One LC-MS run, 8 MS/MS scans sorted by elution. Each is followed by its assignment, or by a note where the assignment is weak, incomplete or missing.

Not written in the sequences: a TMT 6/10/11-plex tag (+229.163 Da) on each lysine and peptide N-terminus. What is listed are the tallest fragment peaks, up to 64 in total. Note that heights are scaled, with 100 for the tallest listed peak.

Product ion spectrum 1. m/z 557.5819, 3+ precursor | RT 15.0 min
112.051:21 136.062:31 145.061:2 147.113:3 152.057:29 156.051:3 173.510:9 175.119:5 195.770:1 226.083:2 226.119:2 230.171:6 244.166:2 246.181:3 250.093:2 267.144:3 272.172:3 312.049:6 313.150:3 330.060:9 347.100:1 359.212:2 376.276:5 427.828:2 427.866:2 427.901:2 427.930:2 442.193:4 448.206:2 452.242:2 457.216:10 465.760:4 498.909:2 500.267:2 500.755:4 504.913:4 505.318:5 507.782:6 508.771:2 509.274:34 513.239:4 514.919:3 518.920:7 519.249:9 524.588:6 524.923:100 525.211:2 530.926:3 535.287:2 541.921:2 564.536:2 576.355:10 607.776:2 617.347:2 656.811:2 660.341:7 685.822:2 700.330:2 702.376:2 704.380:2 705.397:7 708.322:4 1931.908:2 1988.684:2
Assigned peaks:
y1: 175.119
b1: 359.212
b4: 660.341
b6++: 452.242
y8-H3PO4++: 457.216
y11-H3PO4++: 607.776
b7-H2O++: 500.755
prec-H3PO4+++: 524.923
whole tag: 230.171
Peptide matches:
1. ESVDSRDS(ph)SHSR	long shot
2. ESVDSRDSS(ph)HSR	long shot
3. ESVDSRDSSHS(ph)R	long shot
4. ESVDS(ph)RDSSHSR	long shot

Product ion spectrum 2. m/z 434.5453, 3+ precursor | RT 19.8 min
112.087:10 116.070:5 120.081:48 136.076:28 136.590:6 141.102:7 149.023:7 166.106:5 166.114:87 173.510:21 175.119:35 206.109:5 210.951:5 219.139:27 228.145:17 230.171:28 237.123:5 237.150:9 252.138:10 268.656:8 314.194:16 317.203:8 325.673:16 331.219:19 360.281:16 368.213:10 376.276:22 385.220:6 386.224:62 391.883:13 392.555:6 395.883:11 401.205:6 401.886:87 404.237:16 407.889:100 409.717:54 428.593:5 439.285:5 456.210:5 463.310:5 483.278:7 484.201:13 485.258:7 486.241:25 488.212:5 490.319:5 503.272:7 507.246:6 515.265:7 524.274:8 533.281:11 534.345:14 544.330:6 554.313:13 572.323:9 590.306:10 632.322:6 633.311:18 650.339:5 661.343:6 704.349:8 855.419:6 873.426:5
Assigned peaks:
y1: 175.119
y2: 331.219
y2++: 166.114
y4: 503.272
y4++: 252.138
y5: 650.339
y5++: 325.673
y7++: 409.717
b1: 317.203
b2: 484.201
y2-NH3: 314.194
y4-H2O: 485.258
y4-NH3: 486.241
y5-H2O: 632.322
y5-NH3: 633.311
y6-NH3: 704.349
y7-NH3++: 401.205
b2-H3PO4: 386.224
b3-H3PO4: 483.278
b4-H3PO4: 554.313
b7-H3PO4: 873.426
b8-H3PO4++: 515.265
a2: 456.210
prec-H3PO4+++: 401.886
int(PAFGD): 488.212
imm R-NH3: 112.087
imm F: 120.081
whole tag: 230.171
Peptide matches:
1. SS(ph)PAFGDRR	near certain

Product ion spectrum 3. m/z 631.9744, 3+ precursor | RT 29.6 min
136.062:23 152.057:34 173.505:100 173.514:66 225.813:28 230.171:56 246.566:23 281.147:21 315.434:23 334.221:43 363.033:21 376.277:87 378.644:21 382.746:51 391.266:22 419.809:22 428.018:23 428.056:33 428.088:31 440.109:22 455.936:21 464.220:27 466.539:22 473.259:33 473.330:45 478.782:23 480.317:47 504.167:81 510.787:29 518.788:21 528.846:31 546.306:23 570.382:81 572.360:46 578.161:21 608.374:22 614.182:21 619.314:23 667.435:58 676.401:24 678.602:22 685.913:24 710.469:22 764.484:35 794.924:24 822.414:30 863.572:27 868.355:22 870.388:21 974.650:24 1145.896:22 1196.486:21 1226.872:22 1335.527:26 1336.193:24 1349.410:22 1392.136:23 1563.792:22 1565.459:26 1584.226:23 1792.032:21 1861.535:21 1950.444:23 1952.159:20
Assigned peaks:
y1: 376.277
y2: 473.330
y3: 570.382
y4: 667.435
y4++: 334.221
y5: 764.484
y5++: 382.746
b3-H3PO4: 473.259
whole tag: 230.171
Peptide matches:
1. SSS(ph)PEAM(ox)DPPPPK	likely
2. SS(ph)SPEAM(ox)DPPPPK	long shot
3. S(ph)SSPEAM(ox)DPPPPK	long shot

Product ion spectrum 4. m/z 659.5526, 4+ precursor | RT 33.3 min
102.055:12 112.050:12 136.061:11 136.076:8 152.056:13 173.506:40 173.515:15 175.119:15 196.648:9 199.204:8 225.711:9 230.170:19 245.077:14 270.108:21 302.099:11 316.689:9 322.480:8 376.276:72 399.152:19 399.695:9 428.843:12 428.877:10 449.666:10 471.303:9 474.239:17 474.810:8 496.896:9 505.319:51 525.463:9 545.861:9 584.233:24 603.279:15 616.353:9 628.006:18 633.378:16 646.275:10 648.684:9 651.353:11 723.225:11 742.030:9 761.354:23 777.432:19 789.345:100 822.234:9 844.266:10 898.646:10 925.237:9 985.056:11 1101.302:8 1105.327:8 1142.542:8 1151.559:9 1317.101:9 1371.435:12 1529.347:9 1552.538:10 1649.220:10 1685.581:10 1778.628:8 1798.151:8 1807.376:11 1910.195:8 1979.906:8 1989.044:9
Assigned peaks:
y1: 376.276
y2: 505.319
y3: 633.378
y5: 777.432
b2: 474.239
b3: 603.279
b5: 789.345
y3-NH3: 616.353
a5: 761.354
int(PGD): 270.108
int(DEG): 302.099
int(EPGD): 399.152
int(PGDEGQ): 584.233
imm E: 102.055
whole tag: 230.170
Peptide matches:
1. EDEGEPGDEGQLEDEGSQEK	very likely

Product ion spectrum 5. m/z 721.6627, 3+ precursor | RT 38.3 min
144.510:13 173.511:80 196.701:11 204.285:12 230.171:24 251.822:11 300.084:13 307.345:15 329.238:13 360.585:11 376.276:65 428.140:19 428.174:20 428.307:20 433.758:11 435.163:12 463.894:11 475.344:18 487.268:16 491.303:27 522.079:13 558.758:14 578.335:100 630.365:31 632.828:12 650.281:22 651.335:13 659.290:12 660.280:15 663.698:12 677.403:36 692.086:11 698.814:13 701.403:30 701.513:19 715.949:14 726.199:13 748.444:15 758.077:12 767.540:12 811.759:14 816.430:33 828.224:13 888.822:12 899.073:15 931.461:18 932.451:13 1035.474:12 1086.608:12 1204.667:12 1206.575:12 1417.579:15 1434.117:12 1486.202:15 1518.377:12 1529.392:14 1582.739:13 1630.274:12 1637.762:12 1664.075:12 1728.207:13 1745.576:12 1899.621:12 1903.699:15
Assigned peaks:
y1: 376.276
y2: 491.303
y3: 578.335
y4: 677.403
y5: 748.444
b1: 329.238
b2: 428.307
b4: 630.365
b5: 701.403
b6: 816.430
b7: 931.461
whole tag: 230.171
Peptide matches:
1. VVSDADDSDS(ph)DAVSDK	toss-up
2. VVSDADDS(ph)DSDAVSDK	toss-up

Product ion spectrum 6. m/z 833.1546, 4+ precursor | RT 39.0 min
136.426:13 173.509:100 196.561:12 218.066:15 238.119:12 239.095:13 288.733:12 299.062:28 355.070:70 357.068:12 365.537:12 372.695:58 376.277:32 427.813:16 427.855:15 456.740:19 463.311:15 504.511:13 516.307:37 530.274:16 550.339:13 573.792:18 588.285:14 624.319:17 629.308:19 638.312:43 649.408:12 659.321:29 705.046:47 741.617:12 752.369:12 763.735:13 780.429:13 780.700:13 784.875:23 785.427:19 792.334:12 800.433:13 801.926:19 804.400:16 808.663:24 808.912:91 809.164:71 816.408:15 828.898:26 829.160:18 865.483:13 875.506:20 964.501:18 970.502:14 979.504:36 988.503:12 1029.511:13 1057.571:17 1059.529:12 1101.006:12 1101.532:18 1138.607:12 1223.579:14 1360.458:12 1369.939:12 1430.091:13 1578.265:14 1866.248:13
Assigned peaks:
y1: 376.277
y4: 649.408
y6: 875.506
b5++: 372.695
b7++: 456.740
b8++: 530.274
b9++: 573.792
b10++: 638.312
b10-H2O++: 629.308
prec-H3PO4++++: 808.663
prec-NH3++++: 828.898
Peptide matches:
1. RGEGDAPFSEPGTTSTQRPSS(ph)PETATK	toss-up
2. RGEGDAPFSEPGTTS(ph)TQRPSSPETATK	long shot
3. RGEGDAPFSEPGTTSTQRPS(ph)SPETATK	long shot
4. RGEGDAPFSEPGTTST(ph)QRPSSPETATK	long shot

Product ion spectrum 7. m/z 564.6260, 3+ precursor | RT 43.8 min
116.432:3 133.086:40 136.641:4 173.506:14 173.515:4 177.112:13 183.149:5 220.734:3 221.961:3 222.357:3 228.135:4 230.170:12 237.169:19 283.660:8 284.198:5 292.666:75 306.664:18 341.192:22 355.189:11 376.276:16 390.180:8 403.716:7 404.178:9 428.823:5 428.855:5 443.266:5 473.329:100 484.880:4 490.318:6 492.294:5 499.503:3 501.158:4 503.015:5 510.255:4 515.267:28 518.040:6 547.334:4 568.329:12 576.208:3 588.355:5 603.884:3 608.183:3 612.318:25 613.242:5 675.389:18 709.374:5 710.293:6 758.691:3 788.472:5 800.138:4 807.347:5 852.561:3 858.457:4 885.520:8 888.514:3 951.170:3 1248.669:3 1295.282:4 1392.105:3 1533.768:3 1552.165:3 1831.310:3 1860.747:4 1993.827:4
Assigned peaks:
y1: 376.276
y2: 473.329
y2++: 237.169
y3: 588.355
y4: 675.389
y5: 788.472
y6: 885.520
y6++: 443.266
b3: 613.242
b4: 710.293
b5: 807.347
b3-H3PO4: 515.267
b4-H3PO4: 612.318
b5-H3PO4: 709.374
int(PPLSD): 510.255
whole tag: 230.170
Peptide matches:
1. SES(ph)PPPLSDPK	very likely
2. S(ph)ESPPPLSDPK	long shot

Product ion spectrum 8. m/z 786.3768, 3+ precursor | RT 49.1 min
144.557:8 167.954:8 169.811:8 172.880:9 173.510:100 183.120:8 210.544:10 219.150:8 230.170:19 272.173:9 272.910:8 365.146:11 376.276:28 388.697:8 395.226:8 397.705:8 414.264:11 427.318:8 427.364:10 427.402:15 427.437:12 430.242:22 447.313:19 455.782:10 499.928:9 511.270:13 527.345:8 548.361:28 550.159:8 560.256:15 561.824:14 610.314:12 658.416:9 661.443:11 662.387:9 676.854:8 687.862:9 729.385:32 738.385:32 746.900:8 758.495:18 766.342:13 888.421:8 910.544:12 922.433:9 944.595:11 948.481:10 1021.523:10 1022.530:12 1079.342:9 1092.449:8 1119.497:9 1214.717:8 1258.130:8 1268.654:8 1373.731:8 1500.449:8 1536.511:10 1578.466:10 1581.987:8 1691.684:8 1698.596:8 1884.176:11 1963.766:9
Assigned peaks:
y1: 376.276
y2: 447.313
y3: 548.361
y4: 661.443
y5: 758.495
b8: 1119.497
b8++: 560.256
y6-H3PO4++: 414.264
b4-H3PO4: 610.314
b6-H3PO4++: 397.705
b8-H3PO4: 1021.523
b8-H3PO4++: 511.270
whole tag: 230.170
b8-H3PO4 isotope: 1022.530
Peptide matches:
1. SHSS(ph)PSLNPDTS(ph)PITAK	toss-up
2. SHS(ph)SPSLNPDTS(ph)PITAK	long shot
3. SHSSPS(ph)LNPDTS(ph)PITAK	long shot
4. S(ph)HSSPSLNPDTS(ph)PITAK	long shot

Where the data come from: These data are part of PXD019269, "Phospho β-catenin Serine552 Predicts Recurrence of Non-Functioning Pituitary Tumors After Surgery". Sampled organism(s): Homo sapiens. Sample details: material: pituitary tumour tissue; clinical group: non-functioning pituitary tumour; extract: TiO2 phosphopeptide enrichment; tmt channels: non-invasive/non-recurrent (126), invasive (127, 129), recurrent (130); fraction: bRPLC fraction 7. Peptides were produced with trypsin as the protease. Spectra were acquired by HCD fragmentation; the instrument was LTQ Orbitrap.